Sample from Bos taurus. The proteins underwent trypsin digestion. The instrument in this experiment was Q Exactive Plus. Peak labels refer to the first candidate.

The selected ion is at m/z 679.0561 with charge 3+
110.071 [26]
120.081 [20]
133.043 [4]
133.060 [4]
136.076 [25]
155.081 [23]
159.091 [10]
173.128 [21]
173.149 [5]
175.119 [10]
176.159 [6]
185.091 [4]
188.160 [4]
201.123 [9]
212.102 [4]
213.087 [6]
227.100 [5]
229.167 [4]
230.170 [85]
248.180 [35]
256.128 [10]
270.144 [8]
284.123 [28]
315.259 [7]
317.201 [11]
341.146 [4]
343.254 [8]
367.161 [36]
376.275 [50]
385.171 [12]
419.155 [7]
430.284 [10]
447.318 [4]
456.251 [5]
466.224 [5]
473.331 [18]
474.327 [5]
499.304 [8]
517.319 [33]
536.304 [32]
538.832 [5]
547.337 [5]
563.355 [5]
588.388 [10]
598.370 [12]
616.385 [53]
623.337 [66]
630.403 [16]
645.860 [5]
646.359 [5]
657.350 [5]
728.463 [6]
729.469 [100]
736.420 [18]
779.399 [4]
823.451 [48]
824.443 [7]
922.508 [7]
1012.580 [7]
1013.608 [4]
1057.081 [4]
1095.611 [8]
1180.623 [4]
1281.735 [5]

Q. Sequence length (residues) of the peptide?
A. 15 residues.

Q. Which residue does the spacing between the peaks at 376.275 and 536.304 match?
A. The match is cysteine (C) with carbamidomethylation: gap 160.029, residue mass 160.031.

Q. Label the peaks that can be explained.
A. y1 +K[TMT6plex] (376.275), y2 +C[Carbamidomethyl] (536.304), y3 +S (623.337), y4 +I (736.420), y5 +S (823.451), b1 +[TMT6plex]-S (317.201), b2 +L (430.284), b3 +S (517.319), b4 +V (616.385), b5 +I (729.469), b8 +PGE (1012.580), b3-H2O (499.304), b4-H2O (598.370), b9-H2O (1095.611), a4 (588.388), internal PG (155.081), internal LS-CO (173.128), internal LS (201.123), internal PGE (284.123), internal PGET (385.171), imm C(cam) (133.043), cleaved tag (230.170)

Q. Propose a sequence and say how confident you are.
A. [TMT6plex]-SLSVIPGETVSISC[Carbamidomethyl]K[TMT6plex]
Chance of being right: 0.99